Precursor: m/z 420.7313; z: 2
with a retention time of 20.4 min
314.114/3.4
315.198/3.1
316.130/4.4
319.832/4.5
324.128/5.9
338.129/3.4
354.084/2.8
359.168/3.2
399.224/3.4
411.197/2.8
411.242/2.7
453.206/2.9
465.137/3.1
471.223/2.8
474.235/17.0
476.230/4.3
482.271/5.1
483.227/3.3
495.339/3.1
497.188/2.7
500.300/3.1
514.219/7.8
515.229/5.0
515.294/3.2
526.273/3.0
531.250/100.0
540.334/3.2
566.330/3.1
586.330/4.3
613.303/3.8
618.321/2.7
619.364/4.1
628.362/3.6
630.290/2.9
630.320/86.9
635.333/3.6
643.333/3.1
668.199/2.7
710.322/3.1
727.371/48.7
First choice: LPVGPSDR
Confidence: 0.99
Calculated monoisotopic mass: 839.4501 Da | Share of listed intensity explained: 70% | Bonds covered: 4 of 7 | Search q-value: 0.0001 | From protein: NAD-dependent formate dehydrogenase alpha subunit (CCNA_01301, A0A0H3C930) | Species: Caulobacter vibrioides
Fragment assignments:
| m/z | ion |
|---|---|
| 359.168 | y3-H2O |
| 474.235 | y4 |
| 514.219 | y5-NH3 |
| 531.250 | y5 |
| 613.303 | y6-NH3 |
| 630.320 | y6 |
| 727.371 | y7 |

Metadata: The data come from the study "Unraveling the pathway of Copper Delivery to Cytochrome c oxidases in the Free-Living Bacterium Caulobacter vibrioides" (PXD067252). Organism: Caulobacter vibrioides NA1000. Experimental condition: strain: NA1000; material: whole cells. Digested with trypsin. Acquisition instrument: timsTOF Pro.